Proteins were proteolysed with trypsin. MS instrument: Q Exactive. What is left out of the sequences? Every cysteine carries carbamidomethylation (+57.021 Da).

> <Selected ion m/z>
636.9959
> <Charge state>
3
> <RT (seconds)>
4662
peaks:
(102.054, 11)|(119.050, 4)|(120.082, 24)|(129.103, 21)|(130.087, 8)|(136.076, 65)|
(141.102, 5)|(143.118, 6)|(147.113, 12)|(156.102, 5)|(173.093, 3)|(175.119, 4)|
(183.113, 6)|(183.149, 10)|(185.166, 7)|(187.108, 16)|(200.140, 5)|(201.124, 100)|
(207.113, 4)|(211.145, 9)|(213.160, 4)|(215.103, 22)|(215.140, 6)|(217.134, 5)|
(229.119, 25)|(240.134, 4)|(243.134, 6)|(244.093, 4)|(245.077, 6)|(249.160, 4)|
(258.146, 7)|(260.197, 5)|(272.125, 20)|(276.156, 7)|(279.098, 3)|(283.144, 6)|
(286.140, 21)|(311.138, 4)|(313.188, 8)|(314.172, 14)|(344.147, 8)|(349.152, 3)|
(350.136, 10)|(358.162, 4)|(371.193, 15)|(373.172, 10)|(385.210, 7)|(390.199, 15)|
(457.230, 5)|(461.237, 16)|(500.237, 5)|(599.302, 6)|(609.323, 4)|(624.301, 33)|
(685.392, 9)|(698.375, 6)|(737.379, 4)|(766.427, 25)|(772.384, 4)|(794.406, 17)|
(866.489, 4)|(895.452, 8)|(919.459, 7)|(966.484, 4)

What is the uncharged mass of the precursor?
Neutral mass: 1907.966 Da; formula: (m/z − 1.00728) × 3.

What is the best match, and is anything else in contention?
VDEIVGTLYFYDAYLK
ID confidence: near certain, 99%

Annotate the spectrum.
Imm-Y at 136.08; Imm-F at 120.08; b(2) at 215.10; y(1)-H2O at 129.10; a(2) at 187.11; y(1) at 147.11; Imm-E at 102.05; internal YDA at 350.14; y(1)-NH3 at 130.09; b(3) at 344.15; internal VGT at 258.15; y(7) at 919.46; b(4) at 457.23; y(2) at 260.20; y(5) at 609.32; internal VGT-H2O at 240.13; y(6) at 772.38; internal DEI at 358.16
Apparently also in the isolation window: DLGVDVVIEATGIYANEK [z=3] - b(2) at 229.12; y(2) at 276.16; b(3) at 286.14; b(4) at 385.21; y(3) at 390.20; y(4) at 461.24; b(5) at 500.24; b(6) at 599.30; y(5) at 624.30; b(7) at 698.38; y(6) at 737.38; y(7) at 794.41; y(8) at 895.45; y(9) at 966.48